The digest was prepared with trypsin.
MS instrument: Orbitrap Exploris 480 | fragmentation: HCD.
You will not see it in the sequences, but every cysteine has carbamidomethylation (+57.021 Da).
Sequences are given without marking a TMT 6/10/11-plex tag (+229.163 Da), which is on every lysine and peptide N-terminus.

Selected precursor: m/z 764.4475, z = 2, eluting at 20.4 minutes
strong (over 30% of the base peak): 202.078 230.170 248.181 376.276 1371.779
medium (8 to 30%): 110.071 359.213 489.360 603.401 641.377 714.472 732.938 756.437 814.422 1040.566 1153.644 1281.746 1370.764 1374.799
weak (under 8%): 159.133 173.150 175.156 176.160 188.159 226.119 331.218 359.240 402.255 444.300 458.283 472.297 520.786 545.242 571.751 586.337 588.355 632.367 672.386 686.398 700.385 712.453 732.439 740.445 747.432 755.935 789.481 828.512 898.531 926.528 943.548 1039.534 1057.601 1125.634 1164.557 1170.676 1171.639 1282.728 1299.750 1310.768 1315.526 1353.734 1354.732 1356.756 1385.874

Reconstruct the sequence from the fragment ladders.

The precursor has m/z 764.4475 and charge 2+, which gives a neutral mass of 1526.880 Da.

y series from the C-terminal end, starting value H2O + H+ (19.018):
y1 376.276: +357.258 = K(+229.16)
y2 489.360: +113.084 = L/I
y4 714.472: +225.112 = a gap consistent with P + Q
y5 828.512: +114.040 = N
From: last y ion; to: whole peptide (MH+); difference: 699.38 = residues left unassigned

Take a proton (1.007) as the start and read the b series from the N-terminus:
b1 359.213: +358.206 = E with the terminal +229.16
b2 472.297: +113.084 = L/I
b3 586.337: +114.040 = N
b4 700.385: +114.048 = N
b5 814.422: +114.037 = N
b7 1039.534: +225.112 = a gap consistent with P + Q
From the final b ion to the whole peptide (MH+ minus water): 470.34 = a gap consistent with K(+229.16) + L/I

Combined: ELNNN{225.112}LK. These steps give only the mass of each gap. I and L are not distinguished.

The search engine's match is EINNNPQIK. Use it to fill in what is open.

225.112 Da is PQ, whose residues add up to 225.111.
Peptide mass: 1526.882 Da (calculated).

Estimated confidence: 0.99
What each peak is: whole tag 230.170, a1 331.218, b1 359.213, y1 376.276, a2 444.300, b2 472.297, y2 489.360, b3 586.337, a4 672.386, b4 700.385, y4 714.472, precursor-NH3(2+) 755.935, b5 814.422, y5 828.512, b7 1039.534